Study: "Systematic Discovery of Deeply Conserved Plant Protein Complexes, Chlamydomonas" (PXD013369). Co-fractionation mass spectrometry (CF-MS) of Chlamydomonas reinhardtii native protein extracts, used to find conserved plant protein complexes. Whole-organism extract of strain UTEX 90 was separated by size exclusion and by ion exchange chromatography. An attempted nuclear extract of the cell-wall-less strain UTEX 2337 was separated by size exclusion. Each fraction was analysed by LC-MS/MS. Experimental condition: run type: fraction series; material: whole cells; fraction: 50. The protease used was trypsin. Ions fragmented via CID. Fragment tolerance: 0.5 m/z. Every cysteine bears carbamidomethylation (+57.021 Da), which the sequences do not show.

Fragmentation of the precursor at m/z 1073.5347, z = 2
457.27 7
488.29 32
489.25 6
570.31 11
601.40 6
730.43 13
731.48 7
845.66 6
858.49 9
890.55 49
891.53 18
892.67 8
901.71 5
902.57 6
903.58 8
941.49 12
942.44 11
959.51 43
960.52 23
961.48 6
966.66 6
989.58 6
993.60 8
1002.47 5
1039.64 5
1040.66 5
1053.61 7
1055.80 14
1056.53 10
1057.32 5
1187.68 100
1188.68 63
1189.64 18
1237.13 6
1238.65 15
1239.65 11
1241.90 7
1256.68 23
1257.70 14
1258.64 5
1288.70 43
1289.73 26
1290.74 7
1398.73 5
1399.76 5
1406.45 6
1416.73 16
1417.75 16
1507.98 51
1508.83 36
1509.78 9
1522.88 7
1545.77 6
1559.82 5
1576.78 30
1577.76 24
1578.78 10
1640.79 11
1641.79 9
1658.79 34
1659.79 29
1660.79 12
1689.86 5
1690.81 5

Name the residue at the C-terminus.
K, that is, lysine.

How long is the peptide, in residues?
18 residues long.

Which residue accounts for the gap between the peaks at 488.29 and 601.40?
The distance between the peaks is 113.11, which fits the residue mass of leucine or isoleucine (L/I), 113.08.

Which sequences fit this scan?
DVELLCQTPTVCELPIMK - 99%

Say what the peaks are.
457.27 → b4
488.29 → y4
489.25 → y4 isotope
570.31 → b5
601.40 → y5
730.43 → b6 or y6
845.66 → y14^2+
858.49 → b7
890.55 → y7
891.53 → y7 isotope
941.49 → b8-H2O
959.51 → b8
960.52 → b8 isotope
966.66 → y16^2+
989.58 → y8
1039.64 → b9-NH3
1056.53 → b9
1187.68 → y10
1188.68 → y10 isotope
1238.65 → b11-H2O
1256.68 → b11
1257.70 → b11 isotope
1288.70 → y11
1289.73 → y11 isotope
1416.73 → y12 or b12
1545.77 → b13
1559.82 → y13-NH3
1576.78 → y13
1577.76 → y13 isotope
1640.79 → b14-H2O
1658.79 → b14
1659.79 → b14 isotope
1689.86 → y14
1690.81 → y14 isotope

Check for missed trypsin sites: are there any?
No site was missed.

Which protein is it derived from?
Microtubule-associated protein EB1 (CHLRE_17g741200v5, Q84TR5), residues 223 to 240.

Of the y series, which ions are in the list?
y4, y5, y7, y8, y10, y11, y13, y14 and y16.

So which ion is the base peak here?
It is y10 at m/z 1187.68: the last 10 residues (PTVCELPIMK), charge 1+.